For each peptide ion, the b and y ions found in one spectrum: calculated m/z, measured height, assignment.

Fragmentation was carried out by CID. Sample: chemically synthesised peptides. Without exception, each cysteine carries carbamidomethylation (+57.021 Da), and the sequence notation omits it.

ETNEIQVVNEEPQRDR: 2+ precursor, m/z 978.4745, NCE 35
290.146 = 16 y2+
345.140 = 14 b3+
446.247 = 10 y3+
474.183 = 50 b4+
522.247 = 22 y8++
571.781 = 38 y9++
574.306 = 7 y4+
587.267 = 38 b5+
621.315 = 74 y10++
671.358 = 416 y5+
685.345 = 115 y11++
715.326 = 38 b6+
741.887 = 999 y12++
800.401 = 268 y6+
806.408 = 138 y13++
814.394 = 68 b7+
863.429 = 105 y14++
913.953 = 744 y15++
929.444 = 53 y7+
1027.505 = 143 b9+
1043.486 = 75 y8+
1142.555 = 69 y9+
1156.548 = 83 b10+
1241.623 = 38 y10+
1285.591 = 58 b11+
1369.682 = 22 y11+
1382.643 = 1 b12+
1482.766 = 7 y12+
1510.702 = 2 b13+
1611.808 = 1 y13+
1666.803 = 70 b14+
1725.851 = 1 y14+
1781.830 = 626 b15+

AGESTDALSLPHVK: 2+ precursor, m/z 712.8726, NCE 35
246.181 = 41 y2+
258.108 = 29 b3+
345.140 = 28 b4+
383.240 = 60 y3+
397.250 = 31 y7++
446.188 = 21 b5+
480.293 = 999 y4+
490.282 = 52 y9++
540.806 = 80 y10++
561.215 = 138 b6+
584.322 = 97 y11++
593.377 = 332 y5+
632.252 = 147 b7+
648.843 = 270 y12++
677.354 = 305 y13++
680.409 = 603 y6+
745.336 = 83 b8+
793.493 = 182 y7+
832.368 = 229 b9+
864.530 = 156 y8+
945.452 = 470 b10+
979.557 = 130 y9+
1042.505 = 8 b11+
1080.605 = 61 y10+
1167.637 = 46 y11+
1179.564 = 79 b12+
1278.632 = 102 b13+
1296.679 = 11 y12+

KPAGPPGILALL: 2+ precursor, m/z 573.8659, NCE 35
226.155 = 14 b2+
245.186 = 111 y2+
274.663 = 1 b6++
297.192 = 21 b3+
316.223 = 21 y3+
354.214 = 51 b4+
359.716 = 1 b8++
416.258 = 29 b9++
429.307 = 39 y4+
451.777 = 330 b10++
508.319 = 999 b11++
542.391 = 13 y5+
548.319 = 6 b6+
599.413 = 2 y6+
605.341 = 8 b7+
696.465 = 7 y7+
718.425 = 106 b8+
793.518 = 15 y8+
831.509 = 158 b9+
850.540 = 34 y9+
902.546 = 461 b10+
921.577 = 11 y10+
1015.630 = 77 b11+
1018.630 = 2 y11+

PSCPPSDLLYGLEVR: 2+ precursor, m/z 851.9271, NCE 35
274.187 = 43 y2+
345.123 = 78 b3+
403.230 = 53 y3+
425.245 = 5 y7++
442.175 = 27 b4+
516.314 = 21 y4+
539.228 = 13 b5+
539.301 = 13 y9++
573.336 = 136 y5+
626.260 = 20 b6+
631.343 = 63 y11++
679.869 = 999 y12++
736.399 = 155 y6+
741.287 = 124 b7+
759.885 = 296 y13++
803.401 = 26 y14++
849.483 = 2 y7+
854.371 = 4 b8+
962.567 = 178 y8+
967.455 = 57 b9+
1077.594 = 35 y9+
1130.519 = 63 b10+
1164.626 = 28 y10+
1187.540 = 14 b11+
1261.679 = 136 y11+
1300.624 = 46 b12+
1358.731 = 640 y12+
1429.667 = 42 b13+
1518.762 = 10 y13+
1528.735 = 37 b14+
1605.794 = 9 y14+

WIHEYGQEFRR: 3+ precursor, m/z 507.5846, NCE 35
166.114 = 1 y2++
175.119 = 18 y1+
219.118 = 1 b3++
239.648 = 75 y3++
300.171 = 55 b2+
304.169 = 4 y4++
331.220 = 2 y2+
365.171 = 1 b5++
368.198 = 5 y5++
393.682 = 22 b6++
396.709 = 26 y6++
437.230 = 63 b3+
478.241 = 120 y7++
478.288 = 120 y3+
522.233 = 3 b8++
542.762 = 292 y8++
566.272 = 21 b4+
607.331 = 4 y4+
611.292 = 999 y9++
667.834 = 184 y10++
673.817 = 18 b10++
729.336 = 7 b5+
735.390 = 2 y5+
786.357 = 55 b6+
792.411 = 2 y6+
914.416 = 2 b7+
955.474 = 4 y7+
1043.458 = 12 b8+
1190.526 = 1 b9+

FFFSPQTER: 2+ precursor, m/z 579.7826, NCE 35
175.119 = 82 y1+
267.138 = 398 y4++
295.144 = 394 b2+
304.162 = 60 y2+
315.664 = 66 y5++
359.180 = 20 y6++
405.209 = 160 y3+
432.714 = 361 y7++
442.213 = 209 b3+
506.248 = 203 y8++
529.245 = 490 b4+
533.268 = 162 y4+
630.321 = 967 y5+
717.353 = 483 y6+
754.356 = 73 b6+
855.404 = 17 b7+
864.421 = 999 y7+
984.446 = 95 b8+
1011.489 = 130 y8+